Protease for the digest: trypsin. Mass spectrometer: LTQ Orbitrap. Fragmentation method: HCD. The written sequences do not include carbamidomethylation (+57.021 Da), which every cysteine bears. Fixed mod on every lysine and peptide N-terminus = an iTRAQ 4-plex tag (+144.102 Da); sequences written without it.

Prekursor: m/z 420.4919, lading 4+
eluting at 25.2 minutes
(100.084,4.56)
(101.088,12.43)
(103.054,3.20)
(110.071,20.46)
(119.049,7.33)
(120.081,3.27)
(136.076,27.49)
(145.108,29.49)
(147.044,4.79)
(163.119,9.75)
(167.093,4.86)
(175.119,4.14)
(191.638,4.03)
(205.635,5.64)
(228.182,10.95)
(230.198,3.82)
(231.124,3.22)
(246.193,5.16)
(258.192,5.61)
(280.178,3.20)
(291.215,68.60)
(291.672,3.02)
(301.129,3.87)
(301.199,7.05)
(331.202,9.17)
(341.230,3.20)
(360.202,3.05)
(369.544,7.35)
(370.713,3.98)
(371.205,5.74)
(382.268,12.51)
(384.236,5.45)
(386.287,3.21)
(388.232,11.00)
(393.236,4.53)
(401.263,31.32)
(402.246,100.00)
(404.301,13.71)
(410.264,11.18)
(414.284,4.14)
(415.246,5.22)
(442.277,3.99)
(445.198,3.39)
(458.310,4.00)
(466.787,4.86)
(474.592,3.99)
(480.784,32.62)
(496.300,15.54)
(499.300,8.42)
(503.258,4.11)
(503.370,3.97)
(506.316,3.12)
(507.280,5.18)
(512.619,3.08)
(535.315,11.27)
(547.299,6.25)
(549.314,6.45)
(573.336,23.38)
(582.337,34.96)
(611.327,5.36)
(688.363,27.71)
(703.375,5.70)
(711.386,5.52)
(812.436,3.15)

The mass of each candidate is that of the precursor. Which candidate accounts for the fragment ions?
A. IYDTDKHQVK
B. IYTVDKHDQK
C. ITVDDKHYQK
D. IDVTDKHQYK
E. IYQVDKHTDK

C

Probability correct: 99%
Peak assignments:
- 402.246: y2-NH3
- 291.215: y1
- 582.337: y3
- 480.784: b6++
- 401.263: y2-H2O
- 145.108: whole tag
- 688.363: b5
- 136.076: imm Y
- 573.336: b4
- 110.071: imm H
- 496.300: y5++
- 382.268: internal KH-CO
- 410.264: internal KH
- 388.232: internal DK
- 331.202: y5+++
- 369.544: y6+++
- 549.314: b7++
- 258.192: b1
- 711.386: y9++
- 611.327: y7++
- 503.258: internal DDK
- 458.310: b3
- 474.592: y9+++
- 301.129: internal HY
- 230.198: a1
- 341.230: b2-H2O
- 360.202: y4++
- 291.672: y3++